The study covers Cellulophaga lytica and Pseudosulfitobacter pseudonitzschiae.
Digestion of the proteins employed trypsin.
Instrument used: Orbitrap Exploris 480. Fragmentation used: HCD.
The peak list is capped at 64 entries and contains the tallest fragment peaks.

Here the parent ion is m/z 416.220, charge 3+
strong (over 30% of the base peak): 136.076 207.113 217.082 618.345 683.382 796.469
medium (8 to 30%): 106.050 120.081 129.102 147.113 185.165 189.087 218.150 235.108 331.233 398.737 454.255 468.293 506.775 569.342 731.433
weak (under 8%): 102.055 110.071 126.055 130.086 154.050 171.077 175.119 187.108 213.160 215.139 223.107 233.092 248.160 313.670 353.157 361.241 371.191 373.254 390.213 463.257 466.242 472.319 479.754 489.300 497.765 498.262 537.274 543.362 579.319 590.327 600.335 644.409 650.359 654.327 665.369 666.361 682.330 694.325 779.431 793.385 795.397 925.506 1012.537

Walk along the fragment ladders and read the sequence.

The precursor is at m/z 416.220, its charge is 3+, and its neutral mass is 1245.638 Da.

y-ion series, C-terminus onward, starting at 19.018 (water plus a proton):
y1 147.113: +128.095 = K
y2 218.150: +71.037 = A
y3 331.233: +113.083 = L/I
y4 468.293: +137.060 = H
y5 569.342: +101.049 = T
y6 683.382: +114.040 = N
y7 796.469: +113.087 = L/I
y8 925.506: +129.037 = E
y9 1012.537: +87.031 = S
From the last y ion to the intact peptide (MH+): 234.11 = a mass that would fit A + Y, or F + S, or H + P

Combined: <234.11>SELNTHLAK. These steps give only the mass of each gap. Leu and Ile weigh the same, so both are written L.

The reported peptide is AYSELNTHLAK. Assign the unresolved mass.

AY accounts for the 234.11 gap (calc. 234.100).
Its calculated mass is 1245.635 Da, and the precursor gives 1245.638.

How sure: almost certain, 99%
Ions assigned: 102.055 Imm-E, 110.071 Imm-H, 129.102 y1-H2O, 130.086 y1-NH3, 136.076 Imm-Y, 147.113 y1, 189.087 internal SE-CO, 207.113 a2, 217.082 internal SE, 218.150 y2, 235.108 b2, 331.233 y3, 353.157 internal NTH, 398.737 y7++, 454.255 y8-H2O++, 463.257 y8++, 466.242 internal LNTH, 468.293 y4, 497.765 y9-H2O++, 498.262 y9-NH3++, 506.775 y9++, 569.342 y5, 665.369 y6-H2O, 666.361 y6-NH3, 683.382 y6, 796.469 y7, 925.506 y8, 1012.537 y9